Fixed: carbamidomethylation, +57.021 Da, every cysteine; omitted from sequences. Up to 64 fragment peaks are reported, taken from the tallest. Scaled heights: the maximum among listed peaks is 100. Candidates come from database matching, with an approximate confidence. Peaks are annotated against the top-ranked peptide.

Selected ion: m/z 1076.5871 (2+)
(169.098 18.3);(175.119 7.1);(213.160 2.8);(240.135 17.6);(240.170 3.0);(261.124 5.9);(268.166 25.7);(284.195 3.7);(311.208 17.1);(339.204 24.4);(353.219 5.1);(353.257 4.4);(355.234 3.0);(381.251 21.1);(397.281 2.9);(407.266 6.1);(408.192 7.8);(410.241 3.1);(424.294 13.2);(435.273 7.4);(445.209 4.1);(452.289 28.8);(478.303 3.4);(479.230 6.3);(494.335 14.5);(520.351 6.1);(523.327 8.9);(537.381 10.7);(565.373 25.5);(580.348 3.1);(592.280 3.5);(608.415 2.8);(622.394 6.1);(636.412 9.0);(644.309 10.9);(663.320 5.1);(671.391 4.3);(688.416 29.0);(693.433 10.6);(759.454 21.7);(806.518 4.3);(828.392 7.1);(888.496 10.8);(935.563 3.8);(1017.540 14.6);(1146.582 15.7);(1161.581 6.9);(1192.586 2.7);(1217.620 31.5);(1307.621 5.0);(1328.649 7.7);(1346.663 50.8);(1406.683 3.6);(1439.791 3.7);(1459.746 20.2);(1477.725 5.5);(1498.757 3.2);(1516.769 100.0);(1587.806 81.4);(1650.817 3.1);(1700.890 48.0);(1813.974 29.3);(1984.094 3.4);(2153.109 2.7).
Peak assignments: y1 175.119; y3 435.273; y6 688.416; y7 759.454; y8 888.496; y9 1017.540; y10 1146.582; y11 1217.620; y12 1346.663; y13 1459.746; y14 1516.769; y15 1587.806; y16 1700.890; y17 1813.974; y19 1984.094; b2 169.098; b3 240.135; b4 339.204; b5 452.289; b6 565.373; b7 636.412; b8 693.433; b9 806.518; b10 935.563; y6-NH3 671.391; y12-H2O 1328.649; y14-H2O 1498.757; a4 311.208; a5 424.294; a6 537.381; a7 608.415; internal VL 213.160; internal PAV 268.166; internal AVL 284.195; internal LLAG 355.234; internal PAVL 381.251; internal AVLL 397.281; internal PAVLL 494.335
Rank 1: APAVLLAGIEAEEEAPGVFLR, probability 99%
Modifications: none
Monoisotopic mass: 2151.1576 Da
Precursor error: +1.0 ppm
Share of listed intensity explained: 85%
Bonds covered: 16 of 20

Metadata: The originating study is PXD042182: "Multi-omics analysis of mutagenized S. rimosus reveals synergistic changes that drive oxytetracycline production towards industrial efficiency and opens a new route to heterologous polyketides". The biological source of the sample is Streptomyces rimosus subsp. rimosus. Recorded for this sample: material: cells. The peptides result from digestion with trypsin. Data acquired on Q Exactive HF. These are deconvoluted peaks, so an ion of higher charge, the precursor included, can appear at its 1+ m/z.